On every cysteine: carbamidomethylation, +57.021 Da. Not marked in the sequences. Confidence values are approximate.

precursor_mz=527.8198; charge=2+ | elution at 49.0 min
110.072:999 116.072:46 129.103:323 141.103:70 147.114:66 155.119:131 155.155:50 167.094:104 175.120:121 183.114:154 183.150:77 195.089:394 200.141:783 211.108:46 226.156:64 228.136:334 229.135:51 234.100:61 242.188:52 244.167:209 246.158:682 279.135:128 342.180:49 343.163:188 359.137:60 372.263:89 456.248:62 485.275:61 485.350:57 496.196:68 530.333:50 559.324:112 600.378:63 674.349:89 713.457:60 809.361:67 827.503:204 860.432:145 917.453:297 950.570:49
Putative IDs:
1. NINLDIKPK (prob. 99%)
PTMs: none
Elemental formula: C47H83N13O14
Calculated monoisotopic mass: 1053.6182 Da
Share of listed intensity explained: 39%
Bonds covered: 7 of 8
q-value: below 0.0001
Species: Candida albicans
Precursor neutral mass: 1053.625 Da
Order taken from the database: N1-I2
Labelled peaks:
200.141  a2
228.136  b2
129.103  y1-H2O
244.167  y2
827.503  y7
343.163  internal NLD
372.263  y3
147.114  y1
226.156  y2-H2O
600.378  y5
456.248  internal INLD
713.457  y6
485.350  y4
342.180  b3
211.108  b2-NH3
Probably mixed in: HGWDVVDAR (2+, m/z 527.76): y1 175.120, b2 195.089, y2 246.158, b4 496.196, y5 559.324, y6 674.349, b7 809.361, y7 860.432, y8 917.453

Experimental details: The sample under study is from Candida albicans. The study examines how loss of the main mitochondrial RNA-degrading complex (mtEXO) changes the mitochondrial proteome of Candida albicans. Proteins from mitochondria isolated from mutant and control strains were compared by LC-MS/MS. Recorded for this sample: material: isolated mitochondria; extract: FASP trypsin digest. Proteolytic enzyme: trypsin. Acquisition details: instrument LTQ Orbitrap Elite, fragmentation HCD.